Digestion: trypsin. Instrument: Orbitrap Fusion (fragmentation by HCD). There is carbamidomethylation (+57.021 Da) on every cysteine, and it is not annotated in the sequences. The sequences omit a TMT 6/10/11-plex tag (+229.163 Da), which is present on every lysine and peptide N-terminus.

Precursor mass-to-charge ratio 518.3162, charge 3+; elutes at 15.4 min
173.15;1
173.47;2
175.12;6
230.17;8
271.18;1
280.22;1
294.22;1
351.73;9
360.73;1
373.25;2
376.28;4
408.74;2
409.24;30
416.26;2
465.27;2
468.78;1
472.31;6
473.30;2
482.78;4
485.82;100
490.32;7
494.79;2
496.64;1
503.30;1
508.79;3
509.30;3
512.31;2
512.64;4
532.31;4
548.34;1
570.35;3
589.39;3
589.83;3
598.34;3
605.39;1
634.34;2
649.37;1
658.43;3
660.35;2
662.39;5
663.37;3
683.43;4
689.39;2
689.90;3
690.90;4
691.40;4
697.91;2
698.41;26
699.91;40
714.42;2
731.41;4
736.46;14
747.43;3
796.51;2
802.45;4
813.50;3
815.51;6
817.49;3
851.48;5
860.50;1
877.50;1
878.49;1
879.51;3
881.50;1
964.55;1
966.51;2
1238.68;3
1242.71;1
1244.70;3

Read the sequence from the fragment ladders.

From precursor m/z 518.3162 and charge 3+, the neutral mass comes to 1551.927 Da.

Starting from water plus a proton (19.018), the y series reads from the C-terminus:
y1 376.28: +357.26 = K(+229.16)
y2 490.32: +114.04 = N
y3 589.39: +99.07 = V
y4 736.46: +147.07 = F
y5 851.48: +115.02 = D
y6 966.51: +115.03 = D
MH+ exceeds the last y ion by 586.42, corresponding to K(+229.16) with the terminal +229.16

The matched peptide is KDDFVNK, calculated mass 1551.923 Da.

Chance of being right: 0.99
Peak annotations:
  230.17 whole tag
  294.22 b1(2+)
  351.73 b2(2+)
  376.28 y1
  409.24 b3(2+)
  472.31 y2-H2O
  473.30 y2-NH3
  482.78 b4(2+)
  490.32 y2
  512.31 parent-H2O(3+)
  512.64 parent-NH3(3+)
  532.31 b5(2+)
  589.39 y3
  736.46 y4
  851.48 y5
  964.55 b4
  966.51 y6